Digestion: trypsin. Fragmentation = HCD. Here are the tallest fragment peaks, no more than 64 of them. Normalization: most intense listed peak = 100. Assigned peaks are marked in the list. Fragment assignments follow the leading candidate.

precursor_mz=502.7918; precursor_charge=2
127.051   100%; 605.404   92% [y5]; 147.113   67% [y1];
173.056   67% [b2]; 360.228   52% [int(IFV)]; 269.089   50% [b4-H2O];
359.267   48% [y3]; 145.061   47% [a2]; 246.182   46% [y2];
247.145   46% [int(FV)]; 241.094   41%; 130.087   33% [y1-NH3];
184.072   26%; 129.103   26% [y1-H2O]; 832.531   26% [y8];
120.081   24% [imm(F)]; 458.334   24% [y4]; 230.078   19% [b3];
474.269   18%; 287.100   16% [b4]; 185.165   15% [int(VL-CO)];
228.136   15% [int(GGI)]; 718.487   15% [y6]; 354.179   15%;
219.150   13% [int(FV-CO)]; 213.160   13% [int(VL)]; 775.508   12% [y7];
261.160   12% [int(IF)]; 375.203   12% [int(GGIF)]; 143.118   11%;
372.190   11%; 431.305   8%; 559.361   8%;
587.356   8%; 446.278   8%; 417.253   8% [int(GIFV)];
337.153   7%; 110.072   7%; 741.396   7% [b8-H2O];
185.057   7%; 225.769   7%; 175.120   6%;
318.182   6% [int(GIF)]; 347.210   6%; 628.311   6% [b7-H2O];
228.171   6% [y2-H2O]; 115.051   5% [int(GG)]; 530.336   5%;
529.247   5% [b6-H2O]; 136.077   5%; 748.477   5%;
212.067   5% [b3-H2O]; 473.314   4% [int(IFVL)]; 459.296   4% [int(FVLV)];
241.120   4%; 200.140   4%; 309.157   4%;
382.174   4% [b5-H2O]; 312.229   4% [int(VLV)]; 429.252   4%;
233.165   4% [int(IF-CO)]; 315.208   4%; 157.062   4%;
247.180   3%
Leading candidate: GDGGIFVLVK
Probability correct: 0.65
Next best: GDGGLFVLVK (confidence 0.35)
The I/L forms fit the peaks equally well.
Measured neutral mass: 1003.569 Da